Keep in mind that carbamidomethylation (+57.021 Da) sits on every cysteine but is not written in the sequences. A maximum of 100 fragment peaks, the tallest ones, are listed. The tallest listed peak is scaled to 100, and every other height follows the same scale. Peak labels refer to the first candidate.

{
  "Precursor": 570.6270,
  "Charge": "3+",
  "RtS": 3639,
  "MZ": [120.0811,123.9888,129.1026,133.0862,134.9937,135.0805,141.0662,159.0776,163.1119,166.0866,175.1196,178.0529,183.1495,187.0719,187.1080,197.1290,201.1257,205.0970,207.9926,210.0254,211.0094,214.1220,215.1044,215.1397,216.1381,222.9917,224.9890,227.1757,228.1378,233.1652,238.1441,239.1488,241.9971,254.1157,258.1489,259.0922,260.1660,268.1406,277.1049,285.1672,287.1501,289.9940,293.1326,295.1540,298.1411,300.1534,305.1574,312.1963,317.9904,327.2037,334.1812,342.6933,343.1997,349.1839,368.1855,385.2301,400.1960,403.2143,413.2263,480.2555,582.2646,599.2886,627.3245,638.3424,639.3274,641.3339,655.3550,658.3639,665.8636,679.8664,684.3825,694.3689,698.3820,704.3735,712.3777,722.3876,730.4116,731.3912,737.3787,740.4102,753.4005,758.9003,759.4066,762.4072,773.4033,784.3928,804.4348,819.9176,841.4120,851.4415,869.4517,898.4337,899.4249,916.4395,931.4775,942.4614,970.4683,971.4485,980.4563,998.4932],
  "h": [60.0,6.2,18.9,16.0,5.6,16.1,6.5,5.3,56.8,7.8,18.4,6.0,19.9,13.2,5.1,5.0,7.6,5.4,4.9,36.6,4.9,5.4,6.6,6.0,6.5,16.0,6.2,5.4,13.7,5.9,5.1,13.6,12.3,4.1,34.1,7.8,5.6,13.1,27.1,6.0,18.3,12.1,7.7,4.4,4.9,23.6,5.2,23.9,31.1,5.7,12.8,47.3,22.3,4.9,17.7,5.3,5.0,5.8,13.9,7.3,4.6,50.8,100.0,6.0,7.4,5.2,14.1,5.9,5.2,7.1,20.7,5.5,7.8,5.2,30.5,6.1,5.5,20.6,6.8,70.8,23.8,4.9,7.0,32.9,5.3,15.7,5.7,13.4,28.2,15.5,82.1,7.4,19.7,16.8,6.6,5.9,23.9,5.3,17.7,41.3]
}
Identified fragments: y1 +F = 166.0866 | y4 +RSA = 480.2555 | y5 +F = 627.3245 | y6 +I = 740.4102 | y7 +E = 869.4517 | y8 +E = 998.4932 | y11++ +RQI = 698.3820 | y12++ +Q = 762.4072 | y13++ +D = 819.9176 | b2 +AD = 187.0719 | b5 +QRQ = 599.2886 | b5++ = 300.1534 | b6 +I = 712.3777 | b7 +E = 841.4120 | b8 +E = 970.4683 | b12++ = 737.3787 | y5-H2O++ = 305.1574 | y6-H2O = 722.3876 | y7-H2O = 851.4415 | y12-H2O++ = 753.4005 | b5-NH3 = 582.2646 | b6-H2O = 694.3689 | a2 = 159.0776 | a6 = 684.3825 | a8 = 942.4614 | EE internal = 259.0922 | QR internal = 285.1672 | DQR internal = 400.1960 | QRQ internal = 413.2263 | immonium F = 120.0811
Proposed peptide: ADQRQIEEIFRSAF (prob. 99%)
Theoretical neutral mass: 1708.8533 Da

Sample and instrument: For digestion, trypsin was used. Instrument: Q Exactive HF; fragmentation: HCD.